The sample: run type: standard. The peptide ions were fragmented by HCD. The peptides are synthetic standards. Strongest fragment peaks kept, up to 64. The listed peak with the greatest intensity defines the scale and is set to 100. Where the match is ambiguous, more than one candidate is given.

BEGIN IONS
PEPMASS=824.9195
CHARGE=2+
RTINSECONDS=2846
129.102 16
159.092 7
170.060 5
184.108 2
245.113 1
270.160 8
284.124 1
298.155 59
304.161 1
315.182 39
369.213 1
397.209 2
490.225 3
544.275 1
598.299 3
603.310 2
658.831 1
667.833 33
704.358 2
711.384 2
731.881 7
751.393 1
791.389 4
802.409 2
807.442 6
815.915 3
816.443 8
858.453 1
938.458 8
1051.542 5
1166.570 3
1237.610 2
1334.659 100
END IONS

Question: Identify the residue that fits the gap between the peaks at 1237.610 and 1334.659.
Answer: gap=97.049; residue=proline (P); residue mass=97.053

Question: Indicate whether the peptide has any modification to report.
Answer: No modification to report.

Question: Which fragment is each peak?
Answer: 1334.659 y12, 298.155 b2-NH3, 315.182 b2, 667.833 y12²⁺, 938.458 y8, 731.881 y13²⁺, 159.092 Imm-W, 1051.542 y9, 791.389 y7, 1166.570 y10, 815.915 precursor-H2O²⁺, 598.299 b5, 490.225 y4, 711.384 b6, 1237.610 y11, 397.209 internal PADI, 704.358 y6, 603.310 y5, 284.124 internal PAD, 751.393 b13²⁺, 304.161 y2, 858.453 b7, 544.275 internal PADIF, 658.831 y12-H2O²⁺

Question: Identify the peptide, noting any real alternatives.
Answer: WKPADIFSTLGERE 99%

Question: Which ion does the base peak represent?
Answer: The ion y12 accounts for m/z 1334.659: the last 12 residues (PADIFSTLGERE), charge 1+.

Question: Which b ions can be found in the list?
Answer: b2, b5, b6, b7 and b13.

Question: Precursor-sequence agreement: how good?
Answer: The calculated m/z comes out at 824.9201, for an error of -0.7 ppm.